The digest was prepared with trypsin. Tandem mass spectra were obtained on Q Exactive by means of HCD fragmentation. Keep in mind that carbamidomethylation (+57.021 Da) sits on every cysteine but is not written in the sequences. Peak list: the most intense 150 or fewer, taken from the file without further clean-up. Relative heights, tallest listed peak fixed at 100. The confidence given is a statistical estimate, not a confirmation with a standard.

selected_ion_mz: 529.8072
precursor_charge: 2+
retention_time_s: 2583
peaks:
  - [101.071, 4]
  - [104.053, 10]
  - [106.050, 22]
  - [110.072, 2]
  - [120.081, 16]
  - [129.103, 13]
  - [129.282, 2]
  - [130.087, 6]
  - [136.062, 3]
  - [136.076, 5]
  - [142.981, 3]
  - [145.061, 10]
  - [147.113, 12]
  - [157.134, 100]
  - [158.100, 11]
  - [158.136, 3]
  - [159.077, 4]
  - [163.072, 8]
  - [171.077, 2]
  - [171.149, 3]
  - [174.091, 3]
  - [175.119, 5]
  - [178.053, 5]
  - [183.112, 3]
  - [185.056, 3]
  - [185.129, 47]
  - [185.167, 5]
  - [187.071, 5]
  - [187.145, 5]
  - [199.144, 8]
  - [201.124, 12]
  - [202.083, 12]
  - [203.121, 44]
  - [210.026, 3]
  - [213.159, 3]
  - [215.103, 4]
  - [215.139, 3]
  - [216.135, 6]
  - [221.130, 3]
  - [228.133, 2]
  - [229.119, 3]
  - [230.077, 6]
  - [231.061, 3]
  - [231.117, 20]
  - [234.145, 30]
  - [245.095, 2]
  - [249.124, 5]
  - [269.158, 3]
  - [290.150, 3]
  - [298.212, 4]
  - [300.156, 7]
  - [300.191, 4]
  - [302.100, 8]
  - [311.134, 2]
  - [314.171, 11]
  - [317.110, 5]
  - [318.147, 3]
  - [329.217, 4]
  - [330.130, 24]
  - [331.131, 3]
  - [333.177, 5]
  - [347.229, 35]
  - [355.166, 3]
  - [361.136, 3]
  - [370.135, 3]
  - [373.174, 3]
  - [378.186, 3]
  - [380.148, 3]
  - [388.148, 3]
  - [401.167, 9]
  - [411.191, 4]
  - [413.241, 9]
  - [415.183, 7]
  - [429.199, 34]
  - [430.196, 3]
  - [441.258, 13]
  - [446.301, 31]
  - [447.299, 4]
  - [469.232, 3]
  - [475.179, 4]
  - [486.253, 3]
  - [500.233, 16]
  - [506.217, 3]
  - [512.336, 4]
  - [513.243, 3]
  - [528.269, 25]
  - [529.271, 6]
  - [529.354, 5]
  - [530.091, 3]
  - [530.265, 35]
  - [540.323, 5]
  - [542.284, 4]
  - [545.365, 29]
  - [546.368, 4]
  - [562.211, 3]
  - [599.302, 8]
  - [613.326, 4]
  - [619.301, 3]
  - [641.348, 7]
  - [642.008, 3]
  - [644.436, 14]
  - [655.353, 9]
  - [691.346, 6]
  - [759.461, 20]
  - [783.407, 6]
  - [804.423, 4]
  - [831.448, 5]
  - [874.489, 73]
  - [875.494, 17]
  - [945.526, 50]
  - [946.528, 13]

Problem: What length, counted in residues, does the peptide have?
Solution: The peptide is 10 residues long.

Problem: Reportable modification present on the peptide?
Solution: No.

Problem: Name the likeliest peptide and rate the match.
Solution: LADDVVVLSK - 99%

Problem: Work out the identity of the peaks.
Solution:
* 129.103 = y1-H2O+
* 130.087 = y1-NH3+
* 147.113 = y1+
* 157.134 = a2+
* 158.136 = a2+ 13C
* 159.077 = internal AD-CO
* 171.149 = internal VV-CO
* 183.112 = internal LS-H2O
* 185.129 = b2+
* 185.167 = internal VL-CO
* 187.071 = internal AD
* 199.144 = internal VV
* 201.124 = internal LS
* 213.159 = internal VL
* 215.103 = internal DV
* 216.135 = y2-H2O+
* 231.061 = internal DD
* 234.145 = y2+
* 298.212 = internal VVV
* 300.156 = b3+
* 300.191 = internal VLS
* 302.100 = internal ADD
* 314.171 = internal DVV
* 329.217 = y3-H2O+
* 330.130 = internal DDV
* 331.131 = internal DDV 13C
* 347.229 = y3+
* 401.167 = internal ADDV
* 413.241 = internal DVVV
* 415.183 = b4+
* 429.199 = internal DDVV
* 446.301 = y4+
* 545.365 = y5+
* 546.368 = y5+ 13C
* 613.326 = b6+
* 644.436 = y6+
* 759.461 = y7+
* 874.489 = y8+
* 875.494 = y8+ 13C
* 945.526 = y9+
* 946.528 = y9+ 13C

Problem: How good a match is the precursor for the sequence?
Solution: By calculation the m/z is 529.8082, which means an error of -2.0 ppm.